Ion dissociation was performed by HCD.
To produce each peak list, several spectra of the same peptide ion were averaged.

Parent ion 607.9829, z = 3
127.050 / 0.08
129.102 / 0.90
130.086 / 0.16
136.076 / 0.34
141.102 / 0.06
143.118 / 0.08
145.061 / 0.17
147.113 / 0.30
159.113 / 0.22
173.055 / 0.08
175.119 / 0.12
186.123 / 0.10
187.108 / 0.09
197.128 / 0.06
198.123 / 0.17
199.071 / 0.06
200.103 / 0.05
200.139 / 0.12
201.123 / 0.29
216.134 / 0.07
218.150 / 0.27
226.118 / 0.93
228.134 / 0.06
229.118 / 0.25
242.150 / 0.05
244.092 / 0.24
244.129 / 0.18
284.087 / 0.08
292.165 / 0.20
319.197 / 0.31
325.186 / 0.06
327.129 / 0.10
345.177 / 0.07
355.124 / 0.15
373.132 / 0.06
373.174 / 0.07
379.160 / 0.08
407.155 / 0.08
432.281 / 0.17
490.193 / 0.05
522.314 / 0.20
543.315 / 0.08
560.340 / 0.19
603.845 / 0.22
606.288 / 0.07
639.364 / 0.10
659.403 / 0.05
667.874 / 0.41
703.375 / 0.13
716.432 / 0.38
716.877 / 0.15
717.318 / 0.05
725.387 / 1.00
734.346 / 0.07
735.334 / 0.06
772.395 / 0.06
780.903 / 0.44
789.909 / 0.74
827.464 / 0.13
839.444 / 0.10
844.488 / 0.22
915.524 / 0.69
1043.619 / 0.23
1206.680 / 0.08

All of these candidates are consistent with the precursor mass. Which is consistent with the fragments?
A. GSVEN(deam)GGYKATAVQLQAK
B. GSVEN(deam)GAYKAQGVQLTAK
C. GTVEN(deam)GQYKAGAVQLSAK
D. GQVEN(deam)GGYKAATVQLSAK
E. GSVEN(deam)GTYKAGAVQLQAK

The answer is B.

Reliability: 0.99
Peaks accounted for: 147.11 = y(1), 218.15 = y(2), 319.20 = y(3), 432.28 = y(4), 560.34 = y(5), 659.40 = y(6), 716.43 = y(7), 844.49 = y(8), 915.52 = y(9), 1043.62 = y(10), 522.31 = y(10)++, 1206.68 = y(11), 603.85 = y(11)++, 639.36 = y(12)++, 667.87 = y(13)++, 725.39 = y(14)++, 789.91 = y(15)++, 839.44 = y(16)++, 145.06 = b(2), 244.13 = b(3), 373.17 = b(4), 129.10 = y(1)-H2O, 130.09 = y(1)-NH3, 200.14 = y(2)-H2O, 201.12 = y(2)-NH3, 543.32 = y(5)-NH3, 827.46 = y(8)-NH3, 716.88 = y(14)-NH3++, 780.90 = y(15)-H2O++, 127.05 = b(2)-H2O, 226.12 = b(3)-H2O, 216.13 = a(3), 345.18 = a(4), 159.11 = SV-CO internal, 173.06 = N(deam)G internal, 187.11 = SV internal, 200.10 = AQ internal, 228.13 = VQ internal, 229.12 = VE internal, 242.15 = QL internal, 244.09 = N(deam)GA internal, 292.17 = YK internal, 373.13 = EN(deam)GA internal, 407.16 = N(deam)GAY internal, 136.08 = imm(Y)